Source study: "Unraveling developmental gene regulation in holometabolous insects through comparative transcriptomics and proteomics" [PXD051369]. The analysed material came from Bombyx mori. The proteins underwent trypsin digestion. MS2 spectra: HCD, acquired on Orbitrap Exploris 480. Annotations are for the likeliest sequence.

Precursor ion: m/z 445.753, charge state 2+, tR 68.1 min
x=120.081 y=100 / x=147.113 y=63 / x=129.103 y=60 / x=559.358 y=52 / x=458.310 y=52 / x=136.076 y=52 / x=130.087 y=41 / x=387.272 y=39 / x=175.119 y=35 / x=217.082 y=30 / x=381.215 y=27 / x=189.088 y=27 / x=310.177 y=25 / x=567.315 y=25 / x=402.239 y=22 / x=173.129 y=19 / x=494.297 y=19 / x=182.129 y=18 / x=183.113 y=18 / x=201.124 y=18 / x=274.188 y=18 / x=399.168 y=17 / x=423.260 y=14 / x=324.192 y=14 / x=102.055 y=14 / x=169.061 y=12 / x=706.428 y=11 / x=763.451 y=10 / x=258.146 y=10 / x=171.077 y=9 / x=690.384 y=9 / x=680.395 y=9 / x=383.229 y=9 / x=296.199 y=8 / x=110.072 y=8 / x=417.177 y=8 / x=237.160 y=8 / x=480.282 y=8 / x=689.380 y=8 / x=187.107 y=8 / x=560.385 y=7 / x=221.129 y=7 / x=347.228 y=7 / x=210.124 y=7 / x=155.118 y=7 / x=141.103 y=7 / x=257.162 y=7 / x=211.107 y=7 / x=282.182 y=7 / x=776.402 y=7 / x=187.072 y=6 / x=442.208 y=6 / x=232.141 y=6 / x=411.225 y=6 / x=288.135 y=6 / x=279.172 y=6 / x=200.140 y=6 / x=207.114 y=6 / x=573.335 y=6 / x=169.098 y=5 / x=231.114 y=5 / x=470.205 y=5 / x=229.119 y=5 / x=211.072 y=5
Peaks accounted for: 147.11 is y1 +K | 423.26 is y3 +IY | 494.30 is y4 +A | 680.40 is y6 +VS | 211.11 is b2 +(pyro)-QV | 310.18 is b3 +V | 129.10 is y1-18 | 130.09 is y1-17 | 183.11 is a2 | 282.18 is a3 | 258.15 is VSA internal | 136.08 is Y immonium
Best candidate: (pyro)-QVVSAIYK
Confidence: 99%
Elemental formula: C42H67N9O12
Calculated mass: 889.4909 Da
Backbone bonds with an ion: 5 of 7
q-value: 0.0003
Residues the ladder does not order: Q1-V2, I6-Y7
Probably mixed in: EGFTALVR, charge 2, m/z 446.75; its peaks: 175.12 is y1 | 187.07 is b2 | 274.19 is y2 | 387.27 is y3 | 458.31 is y4 | 559.36 is y5 | 706.43 is y6 | 763.45 is y7